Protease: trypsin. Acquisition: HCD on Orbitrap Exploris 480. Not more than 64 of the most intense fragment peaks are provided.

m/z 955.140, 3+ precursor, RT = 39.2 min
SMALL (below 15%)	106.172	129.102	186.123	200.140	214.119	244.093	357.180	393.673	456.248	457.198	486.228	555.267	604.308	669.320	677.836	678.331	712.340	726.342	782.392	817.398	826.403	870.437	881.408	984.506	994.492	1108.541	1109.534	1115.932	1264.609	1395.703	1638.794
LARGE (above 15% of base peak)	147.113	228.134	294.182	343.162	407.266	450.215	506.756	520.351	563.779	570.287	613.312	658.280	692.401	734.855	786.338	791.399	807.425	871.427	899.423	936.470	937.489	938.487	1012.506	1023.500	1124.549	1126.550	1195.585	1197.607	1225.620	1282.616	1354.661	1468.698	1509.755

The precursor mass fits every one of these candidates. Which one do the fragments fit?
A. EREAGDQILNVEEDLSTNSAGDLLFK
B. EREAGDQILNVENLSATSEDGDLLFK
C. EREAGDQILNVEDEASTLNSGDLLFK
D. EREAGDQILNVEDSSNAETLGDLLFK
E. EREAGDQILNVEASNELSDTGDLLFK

Result: B, EREAGDQILNVENLSATSEDGDLLFK.

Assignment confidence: confident, 99%
Annotated peaks: y12 at 1282.616 | b8 at 899.423 | y10 at 1124.549 | b9 at 1012.506 | b10 at 1126.550 | y11 at 1195.585 | b14++ at 791.399 | y9 at 1023.500 | b7 at 786.338 | b11++ at 613.312 | b10++ at 563.779 | b11 at 1225.620 | y8 at 936.470 | y7 at 807.425 | b12 at 1354.661 | y6 at 692.401 | y2 at 294.182 | int LN at 228.134 | b6 at 658.280 | a8 at 871.427 | b8++ at 450.215 | b13++ at 734.855 | int NVE at 343.162 | b9++ at 506.756 | y4 at 520.351 | y3 at 407.266 | y14 at 1509.755 | b13 at 1468.698 | y1 at 147.113 | int NV at 214.119 | y12-H2O at 1264.609 | y13 at 1395.703 | b12++ at 677.836 | int DQ at 244.093 | b13-NH3++ at 726.342 | b14-H2O++ at 782.392 | b15-NH3++ at 826.403 | b7++ at 393.673 | y15 at 1638.794 | b11-H2O++ at 604.308 | int NV-CO at 186.123 | b8-H2O at 881.408 | int LN-CO at 200.140 | a9 at 984.506 | y1-H2O at 129.102 | b10-NH3++ at 555.267 | int LNVE at 456.248 | b9-H2O at 994.492 | b10-H2O at 1108.541 | b16++ at 870.437 | int DQI at 357.180 | b4 at 486.228 | b12-NH3++ at 669.320